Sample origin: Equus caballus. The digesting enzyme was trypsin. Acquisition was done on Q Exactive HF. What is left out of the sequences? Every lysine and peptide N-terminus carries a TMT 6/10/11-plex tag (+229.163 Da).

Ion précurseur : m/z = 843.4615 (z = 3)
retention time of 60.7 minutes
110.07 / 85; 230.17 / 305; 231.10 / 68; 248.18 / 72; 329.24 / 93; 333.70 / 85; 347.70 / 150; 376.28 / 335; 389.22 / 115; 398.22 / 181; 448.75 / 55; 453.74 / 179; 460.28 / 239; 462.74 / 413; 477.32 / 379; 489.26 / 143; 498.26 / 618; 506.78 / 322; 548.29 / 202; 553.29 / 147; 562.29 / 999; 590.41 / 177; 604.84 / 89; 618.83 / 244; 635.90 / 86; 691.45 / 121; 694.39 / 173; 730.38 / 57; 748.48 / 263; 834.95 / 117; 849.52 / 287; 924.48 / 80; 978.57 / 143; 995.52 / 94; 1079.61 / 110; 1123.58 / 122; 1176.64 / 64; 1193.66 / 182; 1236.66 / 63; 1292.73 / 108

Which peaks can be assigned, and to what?
562.29 b8²⁺
498.26 b7²⁺
462.74 b6²⁺
477.32 y2
376.28 y1
230.17 cleaved tag
849.52 y6
748.48 y5
618.83 b9²⁺
460.28 b2
1193.66 y9
398.22 b5²⁺
453.74 b6-H2O²⁺
590.41 y3
694.39 b4
347.70 b4²⁺
553.29 b8-H2O²⁺
489.26 b7-H2O²⁺
978.57 y7
1123.58 b8
691.45 y4
389.22 b5-H2O²⁺
1079.61 y8
1292.73 y10
995.52 b7
329.24 b1
110.07 imm. H
924.48 b6
231.10 internal TE
1176.64 y9-NH3
1236.66 b9

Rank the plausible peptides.
#1 VMPHTEAQIVNTETGTLTK (0.99)

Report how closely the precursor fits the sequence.
Theoretical m/z 843.4647; mass error -3.8 ppm.